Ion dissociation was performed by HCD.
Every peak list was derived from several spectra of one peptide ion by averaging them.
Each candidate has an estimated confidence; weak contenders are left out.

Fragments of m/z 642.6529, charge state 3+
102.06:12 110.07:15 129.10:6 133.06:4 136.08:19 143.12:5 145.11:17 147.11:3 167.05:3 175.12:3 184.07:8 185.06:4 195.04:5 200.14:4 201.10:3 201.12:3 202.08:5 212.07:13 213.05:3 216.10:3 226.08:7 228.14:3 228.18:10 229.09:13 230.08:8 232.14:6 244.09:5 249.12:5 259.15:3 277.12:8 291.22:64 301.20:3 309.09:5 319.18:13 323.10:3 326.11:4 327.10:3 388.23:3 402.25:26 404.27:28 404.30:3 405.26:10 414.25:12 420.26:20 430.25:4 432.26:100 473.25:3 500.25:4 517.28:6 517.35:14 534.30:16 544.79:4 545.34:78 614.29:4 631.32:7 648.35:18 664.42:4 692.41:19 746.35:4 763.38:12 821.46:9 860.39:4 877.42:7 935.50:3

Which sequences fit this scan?
* (+144.10)-SSLIFENNNDNNEK(+144.10) (almost certain, 99%)

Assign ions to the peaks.
291.22 -> y1+; 420.26 -> y2+; 534.30 -> y3+; 648.35 -> y4+; 763.38 -> y5+; 877.42 -> y6+; 232.14 -> b1+; 319.18 -> b2+; 432.26 -> b3+; 545.34 -> b4+; 692.41 -> b5+; 821.46 -> b6+; 935.50 -> b7+; 402.25 -> y2-H2O+; 517.28 -> y3-NH3+; 631.32 -> y4-NH3+; 746.35 -> y5-NH3+; 860.39 -> y6-NH3+; 414.25 -> b3-H2O+; 404.27 -> a3+; 517.35 -> a4+; 664.42 -> a5+; 201.10 -> NN-CO internal; 201.12 -> SL internal; 202.08 -> ND-CO internal; 216.10 -> EN-CO internal; 226.08 -> EN-H2O internal; 229.09 -> NN internal; 230.08 -> ND internal; 244.09 -> EN internal; 249.12 -> FE-CO internal; 277.12 -> FE internal; 102.06 -> E immonium; 145.11 -> intact tag; 405.26 -> a3+ isotope

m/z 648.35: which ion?
The signal at m/z 648.35 corresponds to y4+, namely the last 4 residues (NNEK), charge 1+.